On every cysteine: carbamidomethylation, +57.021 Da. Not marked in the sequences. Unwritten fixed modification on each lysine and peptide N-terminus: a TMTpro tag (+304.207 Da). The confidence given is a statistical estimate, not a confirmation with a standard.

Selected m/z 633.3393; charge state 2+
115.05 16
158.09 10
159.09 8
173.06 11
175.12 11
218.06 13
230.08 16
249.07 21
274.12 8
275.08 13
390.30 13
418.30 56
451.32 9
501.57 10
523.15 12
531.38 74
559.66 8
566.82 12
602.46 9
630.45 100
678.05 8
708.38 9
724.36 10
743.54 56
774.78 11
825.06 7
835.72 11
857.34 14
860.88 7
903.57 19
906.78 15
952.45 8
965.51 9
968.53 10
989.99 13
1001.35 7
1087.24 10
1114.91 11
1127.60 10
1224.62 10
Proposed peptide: LLVLCGGDD (confidence 0.99)
Molecular formula: C48[13C]7H93N11[15N]2O18S; Theoretical neutral mass: 1264.6658 Da; Matched intensity: 64%; Protein match: Annexin A4 (ANXA4, P09525); Position in protein: 311-319
Fragment ions:
b3: 630.45
b2: 531.38
b4: 743.54
b1: 418.30
y2: 249.07
b5: 903.57
internal GGD: 230.08
internal GG: 115.05
a1: 390.30
internal CGG: 275.08
internal CG: 218.06
y5: 523.15
internal GD: 173.06
a3: 602.46
internal LC: 274.12

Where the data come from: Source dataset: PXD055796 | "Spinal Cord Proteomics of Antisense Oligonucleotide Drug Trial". The sample was obtained from Homo sapiens. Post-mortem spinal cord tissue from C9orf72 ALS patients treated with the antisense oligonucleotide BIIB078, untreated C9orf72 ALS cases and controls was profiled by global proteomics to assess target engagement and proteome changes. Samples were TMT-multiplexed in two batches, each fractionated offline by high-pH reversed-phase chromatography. The sample: run type: fraction series; material: spinal cord tissue; extract: high-pH reversed-phase peptide fraction; fraction: 87. The peptides result from digestion with trypsin. The spectra come from Orbitrap Astral, and fragmentation was by HCD.